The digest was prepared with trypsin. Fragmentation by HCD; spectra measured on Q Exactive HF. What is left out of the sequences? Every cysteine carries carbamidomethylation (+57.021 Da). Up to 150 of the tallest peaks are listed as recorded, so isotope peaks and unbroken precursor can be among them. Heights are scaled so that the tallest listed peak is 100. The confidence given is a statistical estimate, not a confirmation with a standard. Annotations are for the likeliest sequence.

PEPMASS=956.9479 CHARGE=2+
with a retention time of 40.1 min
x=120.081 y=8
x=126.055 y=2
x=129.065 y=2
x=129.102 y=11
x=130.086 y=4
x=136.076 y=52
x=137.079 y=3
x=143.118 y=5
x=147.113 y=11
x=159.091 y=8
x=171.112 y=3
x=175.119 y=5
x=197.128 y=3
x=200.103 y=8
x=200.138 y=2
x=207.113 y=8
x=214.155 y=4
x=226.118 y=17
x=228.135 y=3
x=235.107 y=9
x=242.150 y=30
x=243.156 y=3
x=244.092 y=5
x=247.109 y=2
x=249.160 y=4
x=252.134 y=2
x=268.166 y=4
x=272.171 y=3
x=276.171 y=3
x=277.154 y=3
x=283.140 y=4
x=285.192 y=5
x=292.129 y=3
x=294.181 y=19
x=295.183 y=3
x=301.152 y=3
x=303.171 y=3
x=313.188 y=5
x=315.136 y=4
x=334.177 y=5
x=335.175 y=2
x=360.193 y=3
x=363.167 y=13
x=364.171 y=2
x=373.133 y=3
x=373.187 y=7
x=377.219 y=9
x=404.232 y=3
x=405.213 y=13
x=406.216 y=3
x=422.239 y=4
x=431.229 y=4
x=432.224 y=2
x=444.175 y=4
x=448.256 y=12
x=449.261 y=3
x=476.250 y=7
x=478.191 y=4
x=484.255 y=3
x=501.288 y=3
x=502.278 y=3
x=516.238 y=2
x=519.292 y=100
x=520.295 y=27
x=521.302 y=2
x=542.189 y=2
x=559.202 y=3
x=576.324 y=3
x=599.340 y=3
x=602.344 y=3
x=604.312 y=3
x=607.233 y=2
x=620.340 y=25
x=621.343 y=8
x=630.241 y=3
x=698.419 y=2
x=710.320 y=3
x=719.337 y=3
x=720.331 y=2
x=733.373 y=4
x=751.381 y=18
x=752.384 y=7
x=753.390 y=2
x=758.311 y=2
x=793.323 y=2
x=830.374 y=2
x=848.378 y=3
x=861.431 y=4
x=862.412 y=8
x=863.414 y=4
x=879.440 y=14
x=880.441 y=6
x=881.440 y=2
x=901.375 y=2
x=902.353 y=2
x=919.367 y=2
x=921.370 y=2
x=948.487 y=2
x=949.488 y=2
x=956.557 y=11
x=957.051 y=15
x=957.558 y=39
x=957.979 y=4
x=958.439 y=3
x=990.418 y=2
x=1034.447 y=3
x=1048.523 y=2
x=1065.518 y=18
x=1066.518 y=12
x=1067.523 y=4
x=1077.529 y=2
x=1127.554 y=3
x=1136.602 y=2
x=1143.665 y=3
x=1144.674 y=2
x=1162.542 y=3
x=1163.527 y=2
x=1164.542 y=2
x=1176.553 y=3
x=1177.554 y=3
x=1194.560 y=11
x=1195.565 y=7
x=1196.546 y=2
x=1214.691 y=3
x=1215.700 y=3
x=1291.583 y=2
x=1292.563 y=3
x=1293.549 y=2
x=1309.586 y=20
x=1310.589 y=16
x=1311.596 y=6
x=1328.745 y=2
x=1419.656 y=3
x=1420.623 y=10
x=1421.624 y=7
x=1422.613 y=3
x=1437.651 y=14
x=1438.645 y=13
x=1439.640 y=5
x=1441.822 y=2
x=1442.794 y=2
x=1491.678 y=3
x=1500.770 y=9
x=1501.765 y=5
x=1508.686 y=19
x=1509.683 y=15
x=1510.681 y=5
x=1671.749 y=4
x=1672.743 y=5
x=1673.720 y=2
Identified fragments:
| m/z | ion |
|---|---|
| 147.113 | y1 |
| 294.181 | y2 |
| 422.239 | y3 |
| 519.292 | y4 |
| 620.340 | y5 |
| 751.381 | y6 |
| 879.440 | y7 |
| 1065.518 | y8 |
| 1194.560 | y9 |
| 1309.586 | y10 |
| 1437.651 | y11 |
| 1508.686 | y12 |
| 1671.749 | y13 |
| 129.065 | b2 |
| 242.150 | b3 |
| 405.213 | b4 |
| 476.250 | b5 |
| 604.312 | b6 |
| 719.337 | b7 |
| 848.378 | b8 |
| 1293.549 | b11 |
| 129.102 | y1-H2O |
| 130.086 | y1-NH3 |
| 276.171 | y2-H2O |
| 277.154 | y2-NH3 |
| 404.232 | y3-H2O |
| 733.373 | y6-H2O |
| 861.431 | y7-H2O |
| 862.412 | y7-NH3 |
| 1176.553 | y9-H2O |
| 1291.583 | y10-H2O |
| 1292.563 | y10-NH3 |
| 1420.623 | y11-NH3 |
| 710.320 | y11-H2O++ |
| 830.374 | b8-H2O |
| 214.155 | a3 |
| 377.219 | a4 |
| 448.256 | a5 |
| 143.118 | int. GI-CO |
| 171.112 | int. GI |
| 200.103 | int. AQ |
| 207.113 | int. YA-CO |
| 226.118 | int. PQ |
| 235.107 | int. YA |
| 244.092 | int. QD |
| 334.177 | int. GIY |
| 363.167 | int. YAQ |
| 373.133 | int. QDE |
| 373.187 | int. PQF |
| 444.175 | int. AQDE |
| 478.191 | int. YAQD |
| 120.081 | immonium F |
| 136.076 | immonium Y |
| 159.091 | immonium W |
| 137.079 | immonium Y isotope |
| 243.156 | b3 isotope |
| 295.183 | y2 isotope |
| 364.171 | int. YAQ isotope |
| 406.216 | b4 isotope |
| 449.261 | a5 isotope |
| 520.295 | y4 isotope |
| 521.302 | y4 2nd isotope |
| 621.343 | y5 isotope |
| 752.384 | y6 isotope |
| 753.390 | y6 2nd isotope |
| 863.414 | y7-NH3 isotope |
| 880.441 | y7 isotope |
| 881.440 | y7 2nd isotope |
| 1066.518 | y8 isotope |
| 1067.523 | y8 2nd isotope |
| 1177.554 | y9-H2O isotope |
| 1195.565 | y9 isotope |
| 1310.589 | y10 isotope |
| 1311.596 | y10 2nd isotope |
| 1421.624 | y11-NH3 isotope |
| 1438.645 | y11 isotope |
| 1439.640 | y11 2nd isotope |
| 1509.683 | y12 isotope |
| 1510.681 | y12 2nd isotope |
| 1672.743 | y13 isotope |
Matches:
- AGIYAQDEWQMTPQFK - confident
Modifications: none | Molecular formula: C87H125N21O26S | Precursor error: -0.7 ppm | Bond coverage: 14 of 15 | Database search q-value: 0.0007 | Neutral mass: 1911.881 Da